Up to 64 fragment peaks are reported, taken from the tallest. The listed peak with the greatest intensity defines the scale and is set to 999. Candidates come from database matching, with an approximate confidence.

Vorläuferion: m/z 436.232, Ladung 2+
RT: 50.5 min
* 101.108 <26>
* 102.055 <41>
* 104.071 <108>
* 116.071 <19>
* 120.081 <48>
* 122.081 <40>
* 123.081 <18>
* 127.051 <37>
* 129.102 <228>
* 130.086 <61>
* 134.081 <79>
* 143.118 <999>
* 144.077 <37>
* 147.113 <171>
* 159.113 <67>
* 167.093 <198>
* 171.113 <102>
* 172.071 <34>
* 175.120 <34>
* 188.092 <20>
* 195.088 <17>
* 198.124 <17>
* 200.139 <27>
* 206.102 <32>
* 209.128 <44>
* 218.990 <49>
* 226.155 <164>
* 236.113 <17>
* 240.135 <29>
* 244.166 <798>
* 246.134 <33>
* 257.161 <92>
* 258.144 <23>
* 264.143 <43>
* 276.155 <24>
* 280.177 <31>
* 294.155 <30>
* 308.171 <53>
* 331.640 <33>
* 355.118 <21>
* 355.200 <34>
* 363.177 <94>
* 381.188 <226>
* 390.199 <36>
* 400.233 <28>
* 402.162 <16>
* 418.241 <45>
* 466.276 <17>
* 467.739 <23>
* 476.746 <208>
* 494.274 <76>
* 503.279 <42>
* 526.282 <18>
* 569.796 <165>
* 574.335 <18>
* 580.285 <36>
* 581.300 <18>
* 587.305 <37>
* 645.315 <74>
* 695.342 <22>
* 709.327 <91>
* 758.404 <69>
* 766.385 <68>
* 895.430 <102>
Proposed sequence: [Carbamidomethyl]-NLDIDPK
Probability correct: 0.90
Modified residues: carbamidomethylation on the N-terminus
Formula: C37H62N10O14
Monoisotopic mass: 870.4447 Da
Explained intensity: 30%
Bonds covered: 4 of 6
Protein's organism: Homo sapiens
Precursor neutral mass: 870.449 Da
Order not shown by the fragments: D3-D5
What each peak is:
101.108,imm. K
129.102,y1-H2O
130.086,y1-NH3
144.077,a1
147.113,y1
172.071,b1
226.155,y2-H2O
244.166,y2
257.161,a2
294.155,y5++
587.305,y5

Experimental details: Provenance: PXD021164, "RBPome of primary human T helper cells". Derived from Homo sapiens. Protein digestion was performed with trypsin. The fragmentation method was HCD, and the measurements were made on Q Exactive HF.